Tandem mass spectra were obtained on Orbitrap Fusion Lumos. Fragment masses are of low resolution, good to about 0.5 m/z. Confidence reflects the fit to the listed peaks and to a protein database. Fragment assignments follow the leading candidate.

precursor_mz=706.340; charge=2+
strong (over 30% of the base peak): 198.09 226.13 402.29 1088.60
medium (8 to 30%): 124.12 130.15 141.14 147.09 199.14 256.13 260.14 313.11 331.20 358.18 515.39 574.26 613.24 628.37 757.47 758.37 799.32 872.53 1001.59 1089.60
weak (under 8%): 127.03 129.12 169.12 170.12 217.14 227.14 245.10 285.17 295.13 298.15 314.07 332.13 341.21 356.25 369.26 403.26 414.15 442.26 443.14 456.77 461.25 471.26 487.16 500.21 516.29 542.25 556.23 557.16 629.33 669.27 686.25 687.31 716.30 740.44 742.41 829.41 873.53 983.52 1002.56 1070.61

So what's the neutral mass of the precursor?
The value is 1410.665 Da, the product of (m/z − 1.00728) and 2.

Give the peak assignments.
147.09: y1 +K
260.14: y2 +I
331.20: y3 +A
402.29: y4 +A
515.39: y5 +I
628.37: y6 +L
757.47: y7 +E
872.53: y8 +D
1001.59: y9 +E
1088.60: y10 +S
129.12: y1-H2O
130.15: y1-NH3
740.44: y7-NH3
1070.61: y10-H2O
127.03: b2-H3PO4
226.13: b3-H3PO4
313.11: b4-H3PO4
442.26: b5-H3PO4
686.25: b7-H3PO4
799.32: b8-H3PO4
403.26: y4 isotope
516.29: y5 isotope
629.33: y6 isotope
873.53: y8 isotope
1002.56: y9 isotope
1089.60: y10 isotope

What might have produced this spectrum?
{"GS(+79.97)VSEDELIAAIK": "high, 95%"}

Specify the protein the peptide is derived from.
Reticulon-1 (Rtn1, Q8K0T0), residues 349 to 361.

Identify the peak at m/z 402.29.
The identity of the m/z 402.29 peak is y4: the last 4 residues (AAIK), charge 1+.

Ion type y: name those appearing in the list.
y1, y2, y3, y4, y5, y6, y7, y8, y9 and y10.